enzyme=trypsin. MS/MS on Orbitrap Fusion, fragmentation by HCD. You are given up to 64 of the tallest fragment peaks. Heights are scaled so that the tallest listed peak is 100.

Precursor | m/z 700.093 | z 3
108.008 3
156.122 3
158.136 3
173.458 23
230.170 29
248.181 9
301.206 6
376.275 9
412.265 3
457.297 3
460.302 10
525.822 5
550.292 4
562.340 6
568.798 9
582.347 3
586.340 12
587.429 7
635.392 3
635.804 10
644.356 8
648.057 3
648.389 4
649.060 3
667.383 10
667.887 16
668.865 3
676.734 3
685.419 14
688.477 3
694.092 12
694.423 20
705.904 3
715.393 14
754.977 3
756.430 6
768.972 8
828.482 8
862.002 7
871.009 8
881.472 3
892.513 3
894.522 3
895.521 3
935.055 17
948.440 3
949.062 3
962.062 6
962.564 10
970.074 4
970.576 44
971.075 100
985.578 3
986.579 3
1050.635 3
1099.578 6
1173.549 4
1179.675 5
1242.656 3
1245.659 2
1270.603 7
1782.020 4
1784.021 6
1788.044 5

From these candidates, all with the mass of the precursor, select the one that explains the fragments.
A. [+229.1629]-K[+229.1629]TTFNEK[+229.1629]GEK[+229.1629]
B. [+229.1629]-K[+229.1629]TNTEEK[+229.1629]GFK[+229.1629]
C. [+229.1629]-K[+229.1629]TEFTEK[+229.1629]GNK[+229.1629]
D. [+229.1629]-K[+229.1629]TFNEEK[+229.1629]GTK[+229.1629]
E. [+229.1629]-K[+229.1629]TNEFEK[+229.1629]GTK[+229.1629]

Best fit: A

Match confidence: 99%
Identified fragments: {"y1": 376.275, "y3": 562.340, "y4²⁺": 460.302, "y8²⁺": 705.904, "y9²⁺": 756.430, "b1": 587.429, "b2": 688.477, "b5": 1050.635, "b5²⁺": 525.822, "b6": 1179.675, "b7²⁺": 768.972, "b9²⁺": 862.002, "precursor-H2O³⁺": 694.092, "precursor-NH3³⁺": 694.423, "tag ion": 230.170}
Probably mixed in: [+229.1629]-AASANALPPQDQASTPSSR, 3+, precursor 700.03. Ions: b5 644.356, b6 715.393, b7 828.482, y9 948.440, y11 1173.549, y12 1270.603